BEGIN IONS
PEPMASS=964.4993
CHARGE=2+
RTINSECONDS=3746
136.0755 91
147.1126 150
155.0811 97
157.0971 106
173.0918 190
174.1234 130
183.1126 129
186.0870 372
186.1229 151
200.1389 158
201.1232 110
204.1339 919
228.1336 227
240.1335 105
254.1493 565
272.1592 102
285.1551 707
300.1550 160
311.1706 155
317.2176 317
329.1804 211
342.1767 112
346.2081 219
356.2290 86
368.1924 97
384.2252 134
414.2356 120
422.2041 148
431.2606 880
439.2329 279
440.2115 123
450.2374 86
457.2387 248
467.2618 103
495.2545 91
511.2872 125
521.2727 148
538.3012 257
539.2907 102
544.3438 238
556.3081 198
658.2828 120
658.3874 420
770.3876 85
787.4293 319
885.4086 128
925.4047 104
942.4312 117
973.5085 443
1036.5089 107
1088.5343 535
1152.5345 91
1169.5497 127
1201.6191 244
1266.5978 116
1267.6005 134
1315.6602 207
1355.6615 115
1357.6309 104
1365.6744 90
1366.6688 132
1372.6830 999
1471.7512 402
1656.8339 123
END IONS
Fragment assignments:
| m/z | ion |
|---|---|
| 147.11 | y1 |
| 204.13 | y2 |
| 317.22 | y3 |
| 431.26 | y4 |
| 544.34 | y5 |
| 658.39 | y6 |
| 787.43 | y7 |
| 973.51 | y8 |
| 1088.53 | y9 |
| 1201.62 | y10 |
| 1315.66 | y11 |
| 1372.68 | y12 |
| 1471.75 | y13 |
| 1656.83 | y15 |
| 173.09 | b2 |
| 272.16 | b3 |
| 329.18 | b4 |
| 457.24 | b5 |
| 556.31 | b6 |
| 186.12 | y2-18 |
| 414.24 | y4-17 |
| 1355.66 | y12-17 |
| 155.08 | b2-18 |
| 254.15 | b3-18 |
| 311.17 | b4-18 |
| 439.23 | b5-18 |
| 440.21 | b5-17 |
| 538.30 | b6-18 |
| 157.10 | internal-VG |
| 183.11 | internal-TV-18 |
| 186.09 | internal-GQ |
| 200.14 | internal-QV-28 |
| 201.12 | internal-TV |
| 228.13 | internal-QV |
| 285.16 | internal-VGQ |
| 342.18 | internal-NIN |
| 384.23 | internal-VGQV |
Possible identities:
  ATVGQVGNLDWENINIGK: almost certain
Chemical formula: C84H134N24O28
Calculated monoisotopic mass: 1926.9799 Da
Intensity explained: 78%
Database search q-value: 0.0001

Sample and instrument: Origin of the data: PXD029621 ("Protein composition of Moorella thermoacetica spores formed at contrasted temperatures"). The specimen is from Moorella thermoacetica ATCC 39073. The sample: strain: ATCC 39073; material: spores; treatment: sporulation at 55 °C; medium: meat liver agar; extract: total spore protein extract. Digestion enzyme: trypsin. Which instrument and fragmentation? Exactive Plus and HCD.